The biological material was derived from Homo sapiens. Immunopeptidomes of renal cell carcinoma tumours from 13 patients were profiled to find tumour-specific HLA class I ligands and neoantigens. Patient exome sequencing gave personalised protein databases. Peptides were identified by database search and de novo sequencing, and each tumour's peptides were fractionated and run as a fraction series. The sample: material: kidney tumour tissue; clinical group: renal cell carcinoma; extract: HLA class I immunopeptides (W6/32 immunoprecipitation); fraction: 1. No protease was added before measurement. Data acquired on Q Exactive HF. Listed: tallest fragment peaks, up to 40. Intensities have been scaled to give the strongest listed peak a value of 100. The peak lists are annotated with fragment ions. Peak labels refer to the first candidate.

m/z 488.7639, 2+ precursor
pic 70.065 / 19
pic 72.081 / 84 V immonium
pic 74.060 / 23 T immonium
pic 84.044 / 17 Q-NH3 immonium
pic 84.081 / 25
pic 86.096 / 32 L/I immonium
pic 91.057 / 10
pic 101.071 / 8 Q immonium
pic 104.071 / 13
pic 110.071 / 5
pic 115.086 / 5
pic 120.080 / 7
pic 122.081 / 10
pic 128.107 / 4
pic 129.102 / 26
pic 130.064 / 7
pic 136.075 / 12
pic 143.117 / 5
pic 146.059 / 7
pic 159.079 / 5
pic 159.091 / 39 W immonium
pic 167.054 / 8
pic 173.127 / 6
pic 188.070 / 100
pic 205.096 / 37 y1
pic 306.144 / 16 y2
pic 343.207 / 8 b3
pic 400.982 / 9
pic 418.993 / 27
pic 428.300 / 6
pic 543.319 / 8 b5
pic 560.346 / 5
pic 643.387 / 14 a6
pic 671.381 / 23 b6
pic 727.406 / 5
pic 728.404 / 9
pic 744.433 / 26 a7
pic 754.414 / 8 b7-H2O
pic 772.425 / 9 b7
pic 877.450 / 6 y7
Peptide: VSRLSQTW [98%]
Modified residues: none | Elemental formula: C43H69N13O13 | Theoretical neutral mass: 975.5138 Da | Explained intensity: 51% | Cleavages seen: 5 of 7 | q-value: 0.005 | Protein's organism: Homo sapiens | Measured neutral mass: 975.513 Da